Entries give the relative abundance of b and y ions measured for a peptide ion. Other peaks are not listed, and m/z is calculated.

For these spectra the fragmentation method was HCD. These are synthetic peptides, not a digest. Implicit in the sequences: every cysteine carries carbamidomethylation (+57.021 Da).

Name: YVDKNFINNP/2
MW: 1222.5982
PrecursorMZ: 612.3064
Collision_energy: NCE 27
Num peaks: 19
116.0706 999 y1
230.1135 245 y2
263.1390 450 b2
344.1565 137 y3
378.1660 62 b3
384.1898 17 b6++
440.7318 37 b7++
457.2405 29 y4
497.7533 157 b8++
506.2609 70 b4
554.7747 200 b9++
604.3090 90 y5
620.3038 75 b5
767.3723 266 b6
880.4564 349 b7
961.4738 292 y8
994.4993 365 b8
1060.5422 32 y9
1108.5422 277 b9

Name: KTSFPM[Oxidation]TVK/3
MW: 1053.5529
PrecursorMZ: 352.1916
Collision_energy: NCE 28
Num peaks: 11
147.1128 961 y1
230.1499 220 b2
246.1812 413 y2
281.1552 101 b5++
296.1622 617 y5++
317.1819 480 b3
347.2289 493 y3
464.2504 999 b4
494.2643 416 y4
561.3031 63 b5
591.3171 673 y5

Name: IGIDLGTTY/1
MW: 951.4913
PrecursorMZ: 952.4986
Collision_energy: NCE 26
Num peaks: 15
171.1128 31 b2
182.0812 11 y1
283.1288 117 y2
284.1969 45 b3
384.1765 44 y3
399.2238 999 b4
441.1980 48 y4
512.3079 363 b5
554.2820 284 y5
569.3293 256 b6
669.3090 122 y6
670.3770 326 b7
771.4247 256 b8
782.3931 54 y7
839.4146 29 y8

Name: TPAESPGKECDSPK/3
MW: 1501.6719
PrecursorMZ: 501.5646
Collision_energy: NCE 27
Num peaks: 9
199.1077 192 b2
270.1448 72 b3
331.1976 126 y3
509.2371 289 y9++
552.7531 399 y10++
617.2744 254 y11++
652.7930 999 y12++
701.3194 444 y13++
735.2978 91 y6

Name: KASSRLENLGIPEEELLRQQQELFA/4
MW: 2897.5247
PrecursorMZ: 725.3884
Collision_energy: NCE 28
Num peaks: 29
215.1344 15 b6+++
237.1234 559 y2
350.2074 29 y3
443.7407 13 b8++
500.2827 29 b9++
508.9387 23 b14+++
528.7935 156 b10++
551.9529 37 b15+++
585.3355 831 b11++
589.6476 19 b16+++
633.8619 43 b12++
679.3760 84 b18+++
698.3832 118 b13++
722.0622 81 b19+++
762.9045 123 b14++
764.7484 219 b20+++
807.4346 352 b21+++
827.4258 222 b15++
850.4488 999 b22+++
883.9678 125 b16++
888.1435 153 b23+++
940.5098 94 b17++
1018.5604 69 b18++
1056.5796 31 b10
1082.5897 25 b19++
1146.6189 69 b20++
1169.6637 226 b11
1210.6482 23 b21++
1275.1696 177 b22++

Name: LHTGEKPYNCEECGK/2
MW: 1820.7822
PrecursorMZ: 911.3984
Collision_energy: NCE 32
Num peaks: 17
204.1343 140 y2
251.1503 999 b2
352.1979 319 b3
364.1649 352 y3
493.2075 124 y4
538.2620 167 b5
642.7710 118 y10++
666.3569 91 b6
782.2808 125 y6
786.3268 289 y13++
809.8348 80 b13++
854.8563 195 y14++
896.3237 187 y7
1156.4398 886 y9
1284.5348 205 y10
1470.5988 319 y12
1571.6465 348 y13

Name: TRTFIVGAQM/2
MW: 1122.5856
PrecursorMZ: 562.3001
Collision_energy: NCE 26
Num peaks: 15
150.0583 281 y1
258.1561 43 b2
278.1169 346 y2
349.1540 50 y3
388.2267 172 b7++
406.1755 76 y4
423.7452 335 b8++
487.7745 58 b9++
505.2439 115 y5
506.2722 55 b4
619.3562 374 b5
718.4246 999 b6
775.4461 401 b7
846.4832 786 b8
974.5418 353 b9

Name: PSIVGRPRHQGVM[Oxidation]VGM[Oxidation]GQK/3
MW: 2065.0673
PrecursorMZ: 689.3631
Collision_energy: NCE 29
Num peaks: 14
147.1128 911 y1
185.0921 382 b2
275.1714 208 y2
332.1928 318 y3
432.2641 274 b8++
536.2497 114 y5
680.3347 310 y12++
716.3855 340 b13++
765.9197 267 b14++
794.4305 527 b15++
835.4223 153 y15++
867.9482 385 b16++
896.4589 700 b17++
960.4882 999 b18++

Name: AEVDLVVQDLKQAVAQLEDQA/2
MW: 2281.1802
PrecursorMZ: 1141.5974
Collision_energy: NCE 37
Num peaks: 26
201.0870 999 b2
218.1135 129 y2
300.1554 356 b3
333.1405 96 y3
415.1823 519 b4
462.1831 31 y4
528.2664 709 b5
575.2672 46 y5
605.8375 8 b11++
627.3348 479 b6
669.8668 41 b12++
703.3257 14 y6
705.3854 38 b13++
726.4033 152 b7
774.3629 6 y7
854.4618 103 b8
854.4674 103 b16++
969.4888 74 b9
1082.5729 56 b10
1200.6219 8 y11
1210.6677 30 b11
1313.7059 7 y12
1338.7263 63 b12
1409.7634 57 b13
1428.7329 6 y13
1508.8319 15 b14